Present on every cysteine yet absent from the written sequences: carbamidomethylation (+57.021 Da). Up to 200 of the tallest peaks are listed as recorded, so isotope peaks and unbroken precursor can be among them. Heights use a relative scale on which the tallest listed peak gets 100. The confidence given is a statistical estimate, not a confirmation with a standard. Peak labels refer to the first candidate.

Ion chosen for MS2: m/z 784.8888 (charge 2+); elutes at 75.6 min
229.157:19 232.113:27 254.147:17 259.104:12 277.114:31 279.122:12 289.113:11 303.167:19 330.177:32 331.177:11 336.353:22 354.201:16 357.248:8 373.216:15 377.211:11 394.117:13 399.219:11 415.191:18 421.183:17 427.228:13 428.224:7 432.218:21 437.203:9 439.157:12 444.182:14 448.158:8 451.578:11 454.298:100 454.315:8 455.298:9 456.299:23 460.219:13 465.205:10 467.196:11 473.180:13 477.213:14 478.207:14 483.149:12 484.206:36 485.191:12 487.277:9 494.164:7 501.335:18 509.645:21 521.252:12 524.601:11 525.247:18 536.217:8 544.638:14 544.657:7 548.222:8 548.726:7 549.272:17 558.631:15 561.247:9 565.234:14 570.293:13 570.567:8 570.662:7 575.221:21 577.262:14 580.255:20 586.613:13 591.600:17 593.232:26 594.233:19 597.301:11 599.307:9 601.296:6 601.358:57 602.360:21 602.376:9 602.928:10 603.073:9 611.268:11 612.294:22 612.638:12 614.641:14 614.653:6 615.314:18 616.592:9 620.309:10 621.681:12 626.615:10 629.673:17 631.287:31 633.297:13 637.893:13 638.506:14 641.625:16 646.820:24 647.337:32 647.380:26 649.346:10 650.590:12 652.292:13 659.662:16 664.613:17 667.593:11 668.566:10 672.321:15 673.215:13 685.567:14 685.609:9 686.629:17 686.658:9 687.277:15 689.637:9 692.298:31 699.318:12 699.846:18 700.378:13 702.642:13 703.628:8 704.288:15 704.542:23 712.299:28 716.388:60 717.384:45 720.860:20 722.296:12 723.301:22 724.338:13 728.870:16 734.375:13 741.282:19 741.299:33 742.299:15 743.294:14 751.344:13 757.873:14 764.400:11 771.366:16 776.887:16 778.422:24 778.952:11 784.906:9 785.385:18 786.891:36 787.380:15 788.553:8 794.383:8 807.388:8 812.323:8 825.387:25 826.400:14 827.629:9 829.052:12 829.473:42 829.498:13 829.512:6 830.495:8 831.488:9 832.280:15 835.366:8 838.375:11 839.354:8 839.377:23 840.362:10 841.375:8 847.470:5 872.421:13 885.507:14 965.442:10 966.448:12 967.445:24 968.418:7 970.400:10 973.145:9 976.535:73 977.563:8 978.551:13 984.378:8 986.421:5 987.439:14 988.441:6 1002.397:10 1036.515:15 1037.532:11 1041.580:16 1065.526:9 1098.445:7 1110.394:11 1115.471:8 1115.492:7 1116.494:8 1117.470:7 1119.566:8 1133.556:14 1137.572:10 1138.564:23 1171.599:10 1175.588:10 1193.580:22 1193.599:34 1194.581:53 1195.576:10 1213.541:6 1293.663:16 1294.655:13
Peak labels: y3 at 357.248, y4 at 454.298, y5 at 601.358, y6 at 716.388, y7 at 829.473, y8 at 976.535, y10 at 1193.599, y10 2+ at 597.301, b2 at 277.114, b5 at 593.232, b8 at 968.418, b9 at 1115.471, y10-H2O at 1175.588, b2-H2O at 259.104, b4-H2O at 415.191, b5-H2O at 575.221, b6-H2O at 722.296, b7-H2O at 835.366, a5 at 565.234, internal CFI at 421.183, internal GCFI at 478.207, y4 13C at 455.298, b5 13C at 594.233, y5 13C at 602.360
Likeliest peptide: EFVGCFIDFPKPL 0.99
Chemical formula: C76H109N15O19S
Matched intensity: 20%
Bond coverage: 8 of 12
Measured neutral mass: 1567.763 Da
Cleavage: one end was not made by the enzyme

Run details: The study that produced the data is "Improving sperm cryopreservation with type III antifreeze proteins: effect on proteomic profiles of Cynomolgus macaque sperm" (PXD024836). Sample details: organism: Macaca fascicularis; material: sperm. Enzyme: trypsin. MS/MS acquired on timsTOF Pro.